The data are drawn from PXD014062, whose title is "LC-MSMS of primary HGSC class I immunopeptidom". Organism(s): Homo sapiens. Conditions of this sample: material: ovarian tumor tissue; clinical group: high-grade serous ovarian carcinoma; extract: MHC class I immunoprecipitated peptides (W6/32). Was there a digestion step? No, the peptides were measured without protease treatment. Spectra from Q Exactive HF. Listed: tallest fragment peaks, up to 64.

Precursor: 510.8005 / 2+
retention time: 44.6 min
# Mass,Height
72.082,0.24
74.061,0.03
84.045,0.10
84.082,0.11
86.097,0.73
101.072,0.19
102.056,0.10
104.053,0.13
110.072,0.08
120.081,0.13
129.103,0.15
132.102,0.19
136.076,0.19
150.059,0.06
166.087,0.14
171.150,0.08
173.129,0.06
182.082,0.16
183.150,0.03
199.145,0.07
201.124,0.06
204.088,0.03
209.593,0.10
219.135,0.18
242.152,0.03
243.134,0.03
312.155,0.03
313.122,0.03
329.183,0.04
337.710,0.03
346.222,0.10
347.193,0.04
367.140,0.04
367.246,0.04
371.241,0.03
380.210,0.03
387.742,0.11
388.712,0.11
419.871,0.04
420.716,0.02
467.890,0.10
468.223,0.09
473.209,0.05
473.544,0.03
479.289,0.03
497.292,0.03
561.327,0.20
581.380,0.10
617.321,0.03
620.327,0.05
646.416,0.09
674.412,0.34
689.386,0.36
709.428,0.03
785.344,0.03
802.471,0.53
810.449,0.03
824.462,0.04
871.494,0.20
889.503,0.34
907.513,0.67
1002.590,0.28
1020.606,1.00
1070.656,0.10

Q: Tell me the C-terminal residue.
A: Leucine or isoleucine [L/I].

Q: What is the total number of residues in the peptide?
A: Number of residues: 9.

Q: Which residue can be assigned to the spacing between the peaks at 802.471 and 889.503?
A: Observed difference: 87.032. Matching residue: serine (S). Residue mass: 87.032.

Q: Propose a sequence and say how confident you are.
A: IPRHGLQSL
Probability correct: 99%

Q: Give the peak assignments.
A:
immonium Q-NH3 84.045
immonium L/I 86.097
immonium Q 101.072
immonium H 110.072
y1 132.102
a2 183.150
y2-H2O 201.124
y2 219.135
internal LQ 242.152
y3-H2O 329.183
b6++ 337.710
y3 347.193
b3 367.246
b5 561.327
a6 646.416
b6 674.412
internal PRHGLQ 689.386
b7 802.471
b8-H2O 871.494
b8 889.503
y8 907.513

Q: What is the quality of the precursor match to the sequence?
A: The m/z should be 510.8011 in theory, so the error is -1.1 ppm.

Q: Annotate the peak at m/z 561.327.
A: m/z 561.327 corresponds to b5, i.e. the first 5 residues (IPRHG), charge 1+.